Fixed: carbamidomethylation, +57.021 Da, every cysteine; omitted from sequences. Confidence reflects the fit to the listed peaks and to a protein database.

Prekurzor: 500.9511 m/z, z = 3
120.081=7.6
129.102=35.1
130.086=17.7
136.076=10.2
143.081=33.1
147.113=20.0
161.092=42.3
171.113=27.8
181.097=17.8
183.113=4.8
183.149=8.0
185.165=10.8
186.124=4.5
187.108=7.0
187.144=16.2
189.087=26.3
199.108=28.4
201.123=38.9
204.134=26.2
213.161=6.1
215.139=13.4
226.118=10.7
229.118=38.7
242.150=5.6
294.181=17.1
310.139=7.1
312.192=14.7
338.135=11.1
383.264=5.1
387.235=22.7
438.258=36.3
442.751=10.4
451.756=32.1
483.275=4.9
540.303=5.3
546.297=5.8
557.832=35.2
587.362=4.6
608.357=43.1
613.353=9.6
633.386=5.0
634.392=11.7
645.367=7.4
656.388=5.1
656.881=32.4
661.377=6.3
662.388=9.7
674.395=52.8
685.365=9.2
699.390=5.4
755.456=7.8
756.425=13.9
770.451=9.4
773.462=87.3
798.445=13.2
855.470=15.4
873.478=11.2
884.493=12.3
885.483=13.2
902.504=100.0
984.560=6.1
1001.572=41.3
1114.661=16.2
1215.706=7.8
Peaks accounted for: [(147.113, "y1 +K"), (204.134, "y2 +G"), (587.362, "y5 +RNL"), (294.181, "y5++"), (674.395, "y6 +S"), (773.462, "y7 +V"), (387.235, "y7++"), (902.504, "y8 +E"), (451.756, "y8++"), (1001.572, "y9 +V"), (1114.661, "y10 +L"), (557.832, "y10++"), (1215.706, "y11 +T"), (608.357, "y11++"), (656.881, "y12++ +P"), (438.258, "y12+++"), (189.087, "b2 +ST"), (129.102, "y1-H2O"), (130.086, "y1-NH3"), (186.124, "y2-H2O"), (187.108, "y2-NH3"), (656.388, "y6-H2O"), (755.456, "y7-H2O"), (884.493, "y8-H2O"), (885.483, "y8-NH3"), (442.751, "y8-H2O++"), (161.092, "a2"), (171.113, "LG internal"), (181.097, "TP-H2O internal"), (185.165, "LV-CO internal"), (187.144, "TL-CO internal"), (199.108, "TP internal"), (201.123, "VE-CO internal"), (213.161, "LV internal"), (215.139, "TL internal"), (229.118, "VE internal"), (312.192, "PTL internal"), (540.303, "PTLVE internal")]
Assignment: STPTLVEVSRNLGK [99%]
PTMs: none | Error: +0.5 ppm | Share of listed intensity explained: 80% | Backbone bonds with an ion: 10 of 13 | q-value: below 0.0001 | Source protein: Albumin (ALB, P02768) | Species: Homo sapiens | Precursor neutral mass: 1499.831 Da | Specificity: one end was not made by the enzyme | Order not shown by the fragments: S1-T2, R10-L12

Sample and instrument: Biological source: Homo sapiens. Sample details: material: L-PRF conditioned medium; extract: conditioned medium, 3 kDa ultrafiltration. Peptides were generated by digestion with trypsin. Instrument = LTQ Orbitrap Elite; fragmentation = HCD.